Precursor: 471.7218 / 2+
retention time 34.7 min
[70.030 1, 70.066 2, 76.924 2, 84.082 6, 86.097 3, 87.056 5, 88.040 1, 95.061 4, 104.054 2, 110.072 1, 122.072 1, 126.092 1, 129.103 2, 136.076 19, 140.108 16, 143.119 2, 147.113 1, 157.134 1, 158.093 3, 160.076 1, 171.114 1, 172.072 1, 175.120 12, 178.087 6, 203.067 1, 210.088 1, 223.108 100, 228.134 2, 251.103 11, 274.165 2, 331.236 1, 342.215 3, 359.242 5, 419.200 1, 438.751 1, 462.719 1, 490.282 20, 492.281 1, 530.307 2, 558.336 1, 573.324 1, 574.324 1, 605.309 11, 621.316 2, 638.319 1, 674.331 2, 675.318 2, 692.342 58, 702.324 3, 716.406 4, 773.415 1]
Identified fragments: 88.040 (imm(D)) | 104.054 (imm(M)) | 136.076 (imm(Y)) | 158.093 (y1-NH3) | 175.120 (y1) | 203.067 (int SD) | 223.108 (a2) | 251.103 (b2) | 342.215 (y2-NH3) | 359.242 (y2) | 419.200 (y6-H2O++) | 462.719 (prec-H2O++) | 490.282 (y3) | 605.309 (y4) | 674.331 (y5-H2O) | 675.318 (y5-NH3) | 692.342 (y5)
Best candidate: SYSDMK(+56.03)R
Confidence: very likely, 90%
Other candidates: none found
Mods: propionylation on K6 | Molecular formula: C39H63N11O14S | Share of listed intensity explained: 75% | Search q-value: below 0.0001 | Measured neutral mass: 941.429 Da | Stretches of unproven order: S1-Y2

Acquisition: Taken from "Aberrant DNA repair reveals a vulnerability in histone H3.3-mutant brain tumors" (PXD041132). The sample derives from Homo sapiens. The sample: strain: U2OS; material: cells (histone gel bands from total extract). The sample was digested using trypsin. Setup: Q Exactive HF, HCD.